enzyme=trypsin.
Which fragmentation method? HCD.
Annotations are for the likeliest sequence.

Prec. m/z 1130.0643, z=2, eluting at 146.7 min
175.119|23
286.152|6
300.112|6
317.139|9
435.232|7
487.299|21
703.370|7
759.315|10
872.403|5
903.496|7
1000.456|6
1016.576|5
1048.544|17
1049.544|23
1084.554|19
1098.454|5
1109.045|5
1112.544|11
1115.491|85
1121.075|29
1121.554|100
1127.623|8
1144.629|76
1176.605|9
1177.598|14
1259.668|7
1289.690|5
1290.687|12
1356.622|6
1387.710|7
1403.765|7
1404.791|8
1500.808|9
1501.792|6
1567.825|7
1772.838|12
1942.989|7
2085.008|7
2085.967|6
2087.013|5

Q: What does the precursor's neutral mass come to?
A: A neutral mass of 2258.114 Da follows from (m/z − 1.00728) × 2.

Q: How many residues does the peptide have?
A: It has 19 residues.

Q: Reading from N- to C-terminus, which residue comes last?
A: Residue: arginine (R).

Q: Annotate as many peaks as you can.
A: 175.119 -> y1 | 286.152 -> y2-NH3 | 300.112 -> b2-NH3 | 317.139 -> b2 | 487.299 -> y4 | 703.370 -> y6 | 759.315 -> b6 | 872.403 -> b7 | 903.496 -> y8 | 1000.456 -> b8 | 1016.576 -> y9 | 1098.454 -> b9-NH3 | 1115.491 -> b9 | 1121.075 -> parent-H2O++ | 1121.554 -> parent-NH3++ | 1127.623 -> y10-NH3 | 1144.629 -> y10 | 1259.668 -> y11 | 1356.622 -> b11 | 1387.710 -> y12 | 1500.808 -> y13 | 1772.838 -> b15 | 1942.989 -> y17 | 2085.008 -> b18

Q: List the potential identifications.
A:
1. C[+57.0215]RGQQEIQDQLSLSEALQR, 99%

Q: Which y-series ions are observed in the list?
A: y1, y4, y6, y8, y9, y10, y11, y12, y13 and y17.

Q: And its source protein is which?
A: Interferon-induced GTP-binding protein Mx1 (MX1, P20591), residues 280 to 298.